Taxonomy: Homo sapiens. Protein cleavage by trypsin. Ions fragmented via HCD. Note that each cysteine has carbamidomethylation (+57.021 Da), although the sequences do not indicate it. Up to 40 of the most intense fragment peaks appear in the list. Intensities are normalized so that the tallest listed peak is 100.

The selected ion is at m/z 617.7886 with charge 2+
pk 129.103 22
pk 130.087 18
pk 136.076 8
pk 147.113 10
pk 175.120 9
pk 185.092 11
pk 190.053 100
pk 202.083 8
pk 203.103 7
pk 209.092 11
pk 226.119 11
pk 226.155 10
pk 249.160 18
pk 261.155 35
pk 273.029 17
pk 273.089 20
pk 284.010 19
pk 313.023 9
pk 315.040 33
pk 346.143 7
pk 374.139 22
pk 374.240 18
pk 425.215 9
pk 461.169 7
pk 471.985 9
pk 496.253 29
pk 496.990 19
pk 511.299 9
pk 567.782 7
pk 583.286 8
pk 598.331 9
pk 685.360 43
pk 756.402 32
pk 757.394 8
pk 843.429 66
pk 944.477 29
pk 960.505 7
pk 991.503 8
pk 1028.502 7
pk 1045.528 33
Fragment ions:
m/z 147.113: y1
m/z 261.155: y2
m/z 374.240: y3
m/z 511.299: y4
m/z 598.331: y5
m/z 685.360: y6
m/z 756.402: y7
m/z 843.429: y8
m/z 944.477: y9
m/z 1045.528: y10
m/z 190.053: b1
m/z 129.103: y1-H2O
m/z 130.087: y1-NH3
m/z 1028.502: y10-NH3
m/z 273.089: b2-H2O
m/z 374.139: b3-H2O
m/z 461.169: b4-H2O
m/z 185.092: internal-TT-H2O
m/z 203.103: internal-TT
m/z 425.215: internal-SSHL
Proposed peptide: (ac)-M(ox)TTSASSHLNK, 99%
Precursor error: -2.7 ppm
Explained intensity: 67%
Bonds covered: 10 of 10
Source protein: Glutamine synthetase (GLUL, P15104)
Location: 1-11
Protein's organism: Homo sapiens
Measured neutral mass: 1233.563 Da
Residues the ladder does not order: none